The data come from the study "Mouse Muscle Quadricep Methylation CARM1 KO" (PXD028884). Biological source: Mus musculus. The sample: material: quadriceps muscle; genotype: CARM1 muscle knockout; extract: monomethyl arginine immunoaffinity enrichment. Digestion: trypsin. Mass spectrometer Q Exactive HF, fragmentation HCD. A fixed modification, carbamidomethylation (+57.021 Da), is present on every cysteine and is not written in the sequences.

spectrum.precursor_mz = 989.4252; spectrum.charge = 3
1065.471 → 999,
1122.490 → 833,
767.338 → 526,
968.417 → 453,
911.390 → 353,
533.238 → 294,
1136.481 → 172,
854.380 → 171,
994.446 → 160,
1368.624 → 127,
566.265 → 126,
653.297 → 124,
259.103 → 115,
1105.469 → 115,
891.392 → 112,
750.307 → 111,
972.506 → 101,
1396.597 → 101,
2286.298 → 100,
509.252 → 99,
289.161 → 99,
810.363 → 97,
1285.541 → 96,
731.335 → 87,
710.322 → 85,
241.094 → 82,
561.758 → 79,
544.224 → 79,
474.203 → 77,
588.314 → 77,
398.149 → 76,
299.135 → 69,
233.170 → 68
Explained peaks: y3 +GGR (289.16), y5 +GY (509.25), y6 +G (566.27), y7 +S (653.30), y8 +G (710.32), y9 +G (767.34), y10 +S (854.38), y11 +G (911.39), y12 +G (968.42), y13 +P (1065.47), y13^2 (533.24), y14 +G (1122.49), y14^2 (561.76), y15 +Y (1285.54), b3 +SGN (259.10), b9 (891.39), b12 +MGG (1136.48), b14 +PY (1396.60), y9-17 (750.31), y14-17 (1105.47), b3-18 (241.09), PGGS internal (299.14)
Sequence: SGNFGGSR(me)NMGGPYGGGNYGPGGSGGSGGYGGR
Conf.: moderate
Close rivals: n/a